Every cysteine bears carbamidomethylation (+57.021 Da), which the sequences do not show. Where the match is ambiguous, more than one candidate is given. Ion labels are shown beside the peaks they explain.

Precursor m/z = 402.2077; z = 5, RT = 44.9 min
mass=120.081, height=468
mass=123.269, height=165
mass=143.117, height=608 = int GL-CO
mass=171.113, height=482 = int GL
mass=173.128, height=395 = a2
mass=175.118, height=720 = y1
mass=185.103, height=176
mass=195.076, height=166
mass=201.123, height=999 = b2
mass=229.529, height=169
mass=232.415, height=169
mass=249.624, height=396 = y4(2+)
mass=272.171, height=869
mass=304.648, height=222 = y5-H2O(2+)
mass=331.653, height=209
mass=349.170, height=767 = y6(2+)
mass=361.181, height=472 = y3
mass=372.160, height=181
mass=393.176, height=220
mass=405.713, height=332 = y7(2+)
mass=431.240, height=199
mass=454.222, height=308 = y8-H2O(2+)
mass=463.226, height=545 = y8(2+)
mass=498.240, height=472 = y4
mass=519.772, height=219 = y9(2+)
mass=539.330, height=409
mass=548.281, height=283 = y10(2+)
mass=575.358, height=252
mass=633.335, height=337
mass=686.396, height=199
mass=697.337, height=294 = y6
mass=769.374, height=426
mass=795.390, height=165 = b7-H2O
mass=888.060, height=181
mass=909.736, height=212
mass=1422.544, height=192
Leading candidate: VTPKEEEVGLDLAQHGER (secure)
Modified residues: none
Molecular formula: C85H139N25O31
Theoretical neutral mass: 2006.0069 Da
Error: -2.4 ppm
Backbone bonds with an ion: 9 of 17
Organism: Nitrososphaera viennensis

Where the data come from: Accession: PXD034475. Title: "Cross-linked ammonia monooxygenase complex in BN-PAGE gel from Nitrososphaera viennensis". This one is from Nitrososphaera viennensis EN76. Sample details: strain: EN76; material: membrane protein complex (ammonia monooxygenase band); treatment: DSSO cross-linking; medium: freshwater medium with ammonium chloride and pyruvate, continuous culture; extract: DDM membrane extract, BN-PAGE band 7. The proteins underwent trypsin digestion. Instrument = Q Exactive HF; fragmentation = HCD.